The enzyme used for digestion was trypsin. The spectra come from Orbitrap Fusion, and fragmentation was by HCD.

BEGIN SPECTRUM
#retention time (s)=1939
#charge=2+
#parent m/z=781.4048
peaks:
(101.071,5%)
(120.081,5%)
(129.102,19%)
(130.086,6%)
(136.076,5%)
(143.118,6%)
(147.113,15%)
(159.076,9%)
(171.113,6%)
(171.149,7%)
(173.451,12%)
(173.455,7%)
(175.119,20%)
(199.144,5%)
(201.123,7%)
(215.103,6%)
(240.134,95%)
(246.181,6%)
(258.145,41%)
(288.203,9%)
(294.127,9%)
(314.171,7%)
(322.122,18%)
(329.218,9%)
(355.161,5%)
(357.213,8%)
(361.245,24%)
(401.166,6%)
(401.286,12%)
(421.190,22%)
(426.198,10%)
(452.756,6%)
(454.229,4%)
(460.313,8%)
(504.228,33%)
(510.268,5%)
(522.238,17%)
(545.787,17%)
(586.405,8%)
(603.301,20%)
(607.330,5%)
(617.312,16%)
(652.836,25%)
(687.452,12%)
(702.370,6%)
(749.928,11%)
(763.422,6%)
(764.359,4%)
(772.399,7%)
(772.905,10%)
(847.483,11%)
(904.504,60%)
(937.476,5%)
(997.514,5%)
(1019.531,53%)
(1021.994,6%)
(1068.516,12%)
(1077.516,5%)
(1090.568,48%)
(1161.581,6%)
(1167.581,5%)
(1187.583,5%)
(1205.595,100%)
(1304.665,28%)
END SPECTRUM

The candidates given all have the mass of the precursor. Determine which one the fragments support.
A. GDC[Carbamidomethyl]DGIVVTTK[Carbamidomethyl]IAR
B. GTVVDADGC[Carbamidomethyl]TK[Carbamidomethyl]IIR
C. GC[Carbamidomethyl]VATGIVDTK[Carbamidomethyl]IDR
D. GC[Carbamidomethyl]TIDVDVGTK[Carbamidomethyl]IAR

The answer is GTVVDADGC[Carbamidomethyl]TK[Carbamidomethyl]IIR, option B. Count of matched b and y ions: 1 for A, 20 for B, 1 for C and 1 for D.

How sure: strong
Labelled peaks:
mz,ion
175.119,y1 +R
288.203,y2 +I
401.286,y3 +I
586.405,y4 +K[Carbamidomethyl]
687.452,y5 +T
847.483,y6 +C[Carbamidomethyl]
904.504,y7 +G
452.756,y7^2
1019.531,y8 +D
510.268,y8^2
1090.568,y9 +A
545.787,y9^2
1205.595,y10 +D
603.301,y10^2
1304.665,y11 +V
652.836,y11^2
702.370,y12^2 +V
159.076,b2 +GT
258.145,b3 +V
357.213,b4 +V
1187.583,y10-H2O
240.134,b3-H2O
454.229,b5-H2O
329.218,a4
772.399,precursor-H2O^2
171.149,internal-VV-CO
199.144,internal-VV
201.123,internal-TV
215.103,internal-VD
314.171,internal-VVD
401.166,internal-VDAD
772.905,precursor-H2O^2 M+1